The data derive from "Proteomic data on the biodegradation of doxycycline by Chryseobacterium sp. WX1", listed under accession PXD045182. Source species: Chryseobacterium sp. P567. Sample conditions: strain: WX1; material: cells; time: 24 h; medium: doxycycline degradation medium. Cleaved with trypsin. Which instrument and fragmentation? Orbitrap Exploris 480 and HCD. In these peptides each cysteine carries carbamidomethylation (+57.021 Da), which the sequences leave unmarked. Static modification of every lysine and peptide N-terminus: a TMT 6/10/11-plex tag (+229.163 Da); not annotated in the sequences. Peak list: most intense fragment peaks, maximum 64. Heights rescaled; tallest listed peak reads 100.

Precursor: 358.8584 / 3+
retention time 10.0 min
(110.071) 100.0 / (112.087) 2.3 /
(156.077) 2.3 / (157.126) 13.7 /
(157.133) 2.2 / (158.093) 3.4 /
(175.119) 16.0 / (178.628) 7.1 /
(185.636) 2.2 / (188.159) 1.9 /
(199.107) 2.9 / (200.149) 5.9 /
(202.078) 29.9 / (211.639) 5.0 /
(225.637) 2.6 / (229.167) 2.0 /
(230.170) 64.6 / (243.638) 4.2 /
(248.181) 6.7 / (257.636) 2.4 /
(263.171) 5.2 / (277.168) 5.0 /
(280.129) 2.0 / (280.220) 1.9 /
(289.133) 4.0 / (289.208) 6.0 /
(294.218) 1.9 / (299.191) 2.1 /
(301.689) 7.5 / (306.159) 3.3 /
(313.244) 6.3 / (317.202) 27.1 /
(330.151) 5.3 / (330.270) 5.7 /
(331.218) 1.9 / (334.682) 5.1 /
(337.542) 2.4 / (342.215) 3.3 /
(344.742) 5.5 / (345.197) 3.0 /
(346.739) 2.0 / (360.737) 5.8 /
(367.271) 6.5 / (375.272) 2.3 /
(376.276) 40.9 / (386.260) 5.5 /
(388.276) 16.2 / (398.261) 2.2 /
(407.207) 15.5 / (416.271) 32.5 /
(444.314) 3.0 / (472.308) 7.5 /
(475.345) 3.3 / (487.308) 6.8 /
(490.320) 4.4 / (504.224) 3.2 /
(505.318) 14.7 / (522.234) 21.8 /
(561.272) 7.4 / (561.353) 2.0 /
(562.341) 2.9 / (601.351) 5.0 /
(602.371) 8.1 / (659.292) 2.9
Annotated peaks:
y1 +R: 175.119
y2 +M: 306.159
y3 +T: 407.207
y4 +D: 522.234
y5 +H: 659.292
y5(2+): 330.151
b1 +S: 317.202
b2 +V: 416.271
b3(2+) +H: 277.168
b4(2+) +D: 334.682
y1-NH3: 158.093
y2-NH3: 289.133
y4-H2O: 504.224
b2-H2O: 398.261
a1: 289.208
a2: 388.276
imm H: 110.071
imm R-NH3: 112.087
cleaved tag: 230.170
Peptide candidates:
  SVHDTMR (98%)
Modified residues: only the fixed ones; Chemical formula: C41[13C]4H76N13[15N]O14S; Error: +4.0 ppm; Intensity explained: 56%; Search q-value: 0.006; Precursor neutral mass: 1073.553 Da; Stretches of unproven order: none